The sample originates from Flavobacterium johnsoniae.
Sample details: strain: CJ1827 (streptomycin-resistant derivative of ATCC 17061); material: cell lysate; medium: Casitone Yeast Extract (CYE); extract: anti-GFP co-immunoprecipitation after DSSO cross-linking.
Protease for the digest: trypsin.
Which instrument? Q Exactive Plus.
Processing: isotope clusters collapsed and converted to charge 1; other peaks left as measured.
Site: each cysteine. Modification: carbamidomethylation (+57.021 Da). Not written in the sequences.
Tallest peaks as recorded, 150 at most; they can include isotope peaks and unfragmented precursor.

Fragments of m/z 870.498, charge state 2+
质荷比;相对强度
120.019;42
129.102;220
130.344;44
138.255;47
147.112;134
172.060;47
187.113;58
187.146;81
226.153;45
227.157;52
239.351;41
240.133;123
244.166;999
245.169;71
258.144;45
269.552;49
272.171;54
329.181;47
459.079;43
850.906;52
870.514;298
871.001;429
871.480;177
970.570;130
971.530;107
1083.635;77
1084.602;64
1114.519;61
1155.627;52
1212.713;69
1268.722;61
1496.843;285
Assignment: KEASIQISNIALIDPK [0.99]
Theoretical neutral mass: 1738.9829 Da
Intensity explained: 60%
Cleavages seen: 10 of 15
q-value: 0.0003
From protein: Large ribosomal subunit protein uL24 (rplX, A5FMY9)
Protein's organism: Flavobacterium johnsoniae
Measured neutral mass: 1738.981 Da
Residues the ladder does not order: K1-E2, S4-Q6, S8-N9, I13-D14
Peak annotations: 147.112 (y1 +K) | 244.166 (y2 +P) | 970.570 (y9) | 1083.635 (y10 +I) | 258.144 (b2 +KE) | 329.181 (b3 +A) | 971.530 (b9) | 1084.602 (b10 +I) | 1155.627 (b11 +A) | 1268.722 (b12 +L) | 1496.843 (b14 +ID) | 129.102 (y1-18) | 226.153 (y2-18) | 240.133 (b2-18) | 245.169 (y2+i)